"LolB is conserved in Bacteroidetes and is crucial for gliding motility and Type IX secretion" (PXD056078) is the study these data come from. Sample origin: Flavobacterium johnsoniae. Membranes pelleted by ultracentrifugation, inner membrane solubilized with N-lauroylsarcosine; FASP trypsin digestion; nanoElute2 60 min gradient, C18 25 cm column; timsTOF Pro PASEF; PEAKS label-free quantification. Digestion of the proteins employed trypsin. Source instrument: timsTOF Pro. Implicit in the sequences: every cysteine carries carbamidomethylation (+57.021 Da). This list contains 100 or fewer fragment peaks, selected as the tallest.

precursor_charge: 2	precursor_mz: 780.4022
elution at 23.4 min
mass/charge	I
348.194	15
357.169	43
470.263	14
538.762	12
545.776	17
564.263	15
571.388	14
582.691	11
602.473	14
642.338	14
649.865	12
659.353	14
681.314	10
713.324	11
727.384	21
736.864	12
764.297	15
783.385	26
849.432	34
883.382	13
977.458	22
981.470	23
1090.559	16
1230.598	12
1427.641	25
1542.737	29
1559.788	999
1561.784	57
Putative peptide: NELLLEKDETAER
Certainty: 60%
Could also be: none close
Measured neutral mass: 1558.790 Da
Fragment ions:
mz,ion
470.26,b4
545.78,y9^2+
977.46,y8
1090.56,y9
1559.79,prec